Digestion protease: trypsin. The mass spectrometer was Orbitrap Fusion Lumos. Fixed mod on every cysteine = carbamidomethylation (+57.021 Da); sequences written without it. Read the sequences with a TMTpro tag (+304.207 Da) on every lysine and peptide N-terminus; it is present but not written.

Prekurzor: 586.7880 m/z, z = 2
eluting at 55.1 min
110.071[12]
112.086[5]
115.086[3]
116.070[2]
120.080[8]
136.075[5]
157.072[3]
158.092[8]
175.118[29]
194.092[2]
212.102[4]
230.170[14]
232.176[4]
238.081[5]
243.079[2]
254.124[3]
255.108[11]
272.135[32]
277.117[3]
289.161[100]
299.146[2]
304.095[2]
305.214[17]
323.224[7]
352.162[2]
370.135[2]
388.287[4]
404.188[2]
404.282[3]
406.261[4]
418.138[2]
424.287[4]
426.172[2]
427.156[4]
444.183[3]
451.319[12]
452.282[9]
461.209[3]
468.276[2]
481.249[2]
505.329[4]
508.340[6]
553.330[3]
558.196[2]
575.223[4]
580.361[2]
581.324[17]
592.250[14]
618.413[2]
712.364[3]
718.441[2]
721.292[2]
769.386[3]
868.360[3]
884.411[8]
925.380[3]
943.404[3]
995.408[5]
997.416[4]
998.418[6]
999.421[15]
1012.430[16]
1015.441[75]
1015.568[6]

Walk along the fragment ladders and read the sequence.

The uncharged mass of the precursor at m/z 586.7880 (2+) is 1171.561 Da.

Beginning at water plus a proton (19.018), read the y ions from the C-terminus:
y1 175.118: +156.100 = R
y2 289.161: +114.043 = N
y3 404.188: +115.027 = D
y4 461.209: +57.021 = G
y5 592.250: +131.041 = M
y6 721.292: +129.042 = E
Gap between the last y ion and the whole peptide (MH+): 451.28 = F with the terminal +304.21

The b ladder begins at 1.007 (a proton) and is read from the N-terminus:
b1 452.282: +451.275 = F with the terminal +304.21
b2 581.324: +129.042 = E
b3 712.364: +131.040 = M
b4 769.386: +57.022 = G
b5 884.411: +115.025 = D
Going from the last b ion to the whole peptide (MH+ minus water): 270.15 = a gap, perhaps N + R

With a calculated mass of 1171.562 Da, FEMGDNR is the matched peptide.

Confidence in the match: very strong
Fragment ions:
ion	m/z
y1	175.118
y2	289.161
y3	404.188
y4	461.209
y5	592.250
y6	721.292
b1	452.282
b2	581.324
b3	712.364
b4	769.386
b5	884.411
y1-NH3	158.092
y2-NH3	272.135
y4-NH3	444.183
y5-NH3	575.223
a1	424.287
a2	553.330
int. MGD	304.095
int. MGDN	418.138
immonium R-NH3	112.086
immonium F	120.080
whole tag	305.214